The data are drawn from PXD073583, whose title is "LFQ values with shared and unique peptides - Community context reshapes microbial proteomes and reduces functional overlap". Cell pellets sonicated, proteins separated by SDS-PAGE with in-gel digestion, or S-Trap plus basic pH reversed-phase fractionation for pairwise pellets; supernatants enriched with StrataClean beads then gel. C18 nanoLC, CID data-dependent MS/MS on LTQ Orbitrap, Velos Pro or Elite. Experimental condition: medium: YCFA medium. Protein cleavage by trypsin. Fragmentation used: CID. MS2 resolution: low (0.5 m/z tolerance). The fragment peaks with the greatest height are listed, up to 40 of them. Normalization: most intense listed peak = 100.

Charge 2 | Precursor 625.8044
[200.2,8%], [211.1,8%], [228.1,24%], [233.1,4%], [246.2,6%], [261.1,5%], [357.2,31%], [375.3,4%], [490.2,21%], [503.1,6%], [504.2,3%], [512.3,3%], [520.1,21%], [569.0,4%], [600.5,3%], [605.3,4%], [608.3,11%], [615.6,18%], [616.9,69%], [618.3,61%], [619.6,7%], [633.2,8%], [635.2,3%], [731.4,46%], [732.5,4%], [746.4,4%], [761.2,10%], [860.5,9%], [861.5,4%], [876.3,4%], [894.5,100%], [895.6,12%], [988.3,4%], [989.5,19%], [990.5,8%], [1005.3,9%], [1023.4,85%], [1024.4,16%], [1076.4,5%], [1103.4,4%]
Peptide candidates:
#1 NLEYIQDEAR, probability 99%
Chemical formula: C53H83N15O20; Calculated mass: 1249.5939 Da; Bond coverage: 9 of 9; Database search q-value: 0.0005; Protein: Cytosol non-specific dipeptidase (SAMN02745229_01501, A0A1M5YJ88); Species: Butyrivibrio fibrisolvens; Residues whose order the peaks leave open: none
Fragment assignments: 246.2 y2+ | 375.3 y3+ | 490.2 y4+ | 618.3 y5+ | 731.4 y6+ | 894.5 y7+ | 1023.4 y8+ | 512.3 y8++ | 569.0 y9++ | 228.1 b2+ | 357.2 b3+ | 520.1 b4+ | 633.2 b5+ | 761.2 b6+ | 1005.3 b8+ | 1076.4 b9+ | 211.1 b2-NH3+ | 503.1 b4-NH3+ | 988.3 b8-NH3+ | 200.2 a2+ | 605.3 a5+ | 616.9 prec-H2O++ | 732.5 y6+ isotope | 895.6 y7+ isotope | 1024.4 y8+ isotope